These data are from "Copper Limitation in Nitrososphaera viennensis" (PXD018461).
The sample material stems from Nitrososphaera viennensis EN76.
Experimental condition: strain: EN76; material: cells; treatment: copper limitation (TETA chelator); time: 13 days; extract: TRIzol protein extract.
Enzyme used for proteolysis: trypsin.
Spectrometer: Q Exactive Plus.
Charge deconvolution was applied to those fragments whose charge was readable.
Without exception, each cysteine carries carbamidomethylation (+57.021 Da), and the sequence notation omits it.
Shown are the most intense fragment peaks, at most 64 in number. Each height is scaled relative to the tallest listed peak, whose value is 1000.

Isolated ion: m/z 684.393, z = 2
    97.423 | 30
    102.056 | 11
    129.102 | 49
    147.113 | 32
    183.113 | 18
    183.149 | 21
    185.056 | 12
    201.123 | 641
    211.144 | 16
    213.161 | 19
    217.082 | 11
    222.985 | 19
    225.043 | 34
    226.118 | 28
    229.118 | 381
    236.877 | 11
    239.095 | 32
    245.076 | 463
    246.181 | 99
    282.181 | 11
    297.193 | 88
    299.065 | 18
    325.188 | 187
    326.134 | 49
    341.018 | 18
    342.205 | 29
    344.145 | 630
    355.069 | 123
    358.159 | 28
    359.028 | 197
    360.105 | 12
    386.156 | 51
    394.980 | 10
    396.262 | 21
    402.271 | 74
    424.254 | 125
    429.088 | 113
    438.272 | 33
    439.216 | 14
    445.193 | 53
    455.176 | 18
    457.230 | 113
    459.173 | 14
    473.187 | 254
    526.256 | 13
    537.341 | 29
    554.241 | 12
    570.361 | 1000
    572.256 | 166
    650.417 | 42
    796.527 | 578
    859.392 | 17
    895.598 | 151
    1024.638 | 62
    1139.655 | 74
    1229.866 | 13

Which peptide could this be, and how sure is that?
1) DLDEVLIPAGVVK (confident, 99%)

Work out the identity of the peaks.
102.056	immonium E
129.102	y1-H2O
147.113	y1
183.149	internal IP-CO
201.123	a2
211.144	internal IP
213.161	internal VL
217.082	internal DE-CO
226.118	internal PAG
229.118	b2
245.076	internal DE
246.181	y2
282.181	internal IPA
325.188	internal PAGV
326.134	b3-H2O
344.145	b3
358.159	internal LDE
402.271	y4
424.254	internal PAGVV
445.193	a4
455.176	b4-H2O
457.230	internal LDEV
473.187	b4
554.241	b5-H2O
570.361	y6
572.256	b5
796.527	y8
895.598	y9
1024.638	y10

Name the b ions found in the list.
b2, b3, b4 and b5.

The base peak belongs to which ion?
The peak at m/z 570.361 comes from y6, that is, the last 6 residues (PAGVVK), charge 1+.